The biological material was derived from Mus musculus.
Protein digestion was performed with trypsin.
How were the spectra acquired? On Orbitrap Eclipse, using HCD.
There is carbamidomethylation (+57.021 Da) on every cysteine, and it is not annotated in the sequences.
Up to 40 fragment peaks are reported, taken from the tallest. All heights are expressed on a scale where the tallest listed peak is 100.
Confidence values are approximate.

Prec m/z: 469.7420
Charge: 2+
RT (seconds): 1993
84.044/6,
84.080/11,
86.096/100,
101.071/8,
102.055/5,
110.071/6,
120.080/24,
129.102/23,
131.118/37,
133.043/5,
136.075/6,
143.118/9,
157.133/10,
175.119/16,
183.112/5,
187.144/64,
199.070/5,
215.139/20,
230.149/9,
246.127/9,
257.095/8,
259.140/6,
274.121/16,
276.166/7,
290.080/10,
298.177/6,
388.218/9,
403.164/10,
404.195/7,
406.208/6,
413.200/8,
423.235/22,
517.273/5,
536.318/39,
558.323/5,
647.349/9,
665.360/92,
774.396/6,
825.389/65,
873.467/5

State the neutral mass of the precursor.
It comes to 937.469 Da, via (m/z − 1.00728) × 2.

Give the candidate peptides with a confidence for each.
LCEIFTR
Confidence: 0.99

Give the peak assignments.
175.119 → y1+ +R
276.166 → y2+ +T
423.235 → y3+ +F
536.318 → y4+ +I
665.360 → y5+ +E
825.389 → y6+ +C
413.200 → y6++
274.121 → b2+ +LC
403.164 → b3+ +E
259.140 → y2-NH3+
406.208 → y3-NH3+
647.349 → y5-H2O+
404.195 → y6-H2O++
246.127 → a2+
290.080 → int. CE
84.044 → Imm-E-H2O
86.096 → Imm-L/I
102.055 → Imm-E
120.080 → Imm-F
133.043 → Imm-C(cam)

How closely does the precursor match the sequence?
We calculate m/z 469.7418, so the error is +0.3 ppm.